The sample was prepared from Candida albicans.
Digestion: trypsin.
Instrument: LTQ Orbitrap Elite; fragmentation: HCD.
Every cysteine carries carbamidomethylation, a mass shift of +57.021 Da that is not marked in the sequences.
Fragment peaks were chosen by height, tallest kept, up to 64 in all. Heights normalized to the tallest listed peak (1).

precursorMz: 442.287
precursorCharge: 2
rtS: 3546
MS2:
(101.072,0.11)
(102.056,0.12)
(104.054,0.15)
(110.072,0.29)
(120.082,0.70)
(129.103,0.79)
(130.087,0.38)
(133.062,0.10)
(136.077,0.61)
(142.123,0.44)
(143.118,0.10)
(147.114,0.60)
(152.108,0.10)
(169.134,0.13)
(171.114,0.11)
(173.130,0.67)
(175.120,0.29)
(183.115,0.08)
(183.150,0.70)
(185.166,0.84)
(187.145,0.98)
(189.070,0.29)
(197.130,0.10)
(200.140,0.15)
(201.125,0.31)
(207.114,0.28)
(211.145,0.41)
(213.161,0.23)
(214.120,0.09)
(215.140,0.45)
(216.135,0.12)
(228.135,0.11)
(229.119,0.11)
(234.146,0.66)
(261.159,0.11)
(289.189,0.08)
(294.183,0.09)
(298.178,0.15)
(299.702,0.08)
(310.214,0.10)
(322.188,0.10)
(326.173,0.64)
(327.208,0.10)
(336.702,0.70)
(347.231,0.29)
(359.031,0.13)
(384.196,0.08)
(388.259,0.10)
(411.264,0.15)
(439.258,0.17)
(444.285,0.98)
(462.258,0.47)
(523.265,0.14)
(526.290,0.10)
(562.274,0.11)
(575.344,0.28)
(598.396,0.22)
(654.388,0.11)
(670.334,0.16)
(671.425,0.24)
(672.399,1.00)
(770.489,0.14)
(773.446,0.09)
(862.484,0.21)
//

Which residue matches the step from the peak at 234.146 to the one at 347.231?
The two peaks differ by 113.085; this matches leucine or isoleucine (L/I), residue mass 113.084.

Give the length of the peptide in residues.
8 residues.

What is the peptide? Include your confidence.
IVNIPISK
Assignment confidence: 0.99

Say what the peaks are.
* 129.103 = y1-H2O
* 130.087 = y1-NH3
* 147.114 = y1
* 185.166 = a2
* 213.161 = b2
* 216.135 = y2-H2O
* 234.146 = y2
* 298.178 = int. PIS
* 327.208 = b3
* 347.231 = y3
* 411.264 = int. IPIS
* 444.285 = y4
* 654.388 = y6-NH3
* 770.489 = y7

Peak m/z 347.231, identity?
m/z: 347.231 | Ion: y3 | Description: the last 3 residues (ISK), charge 1+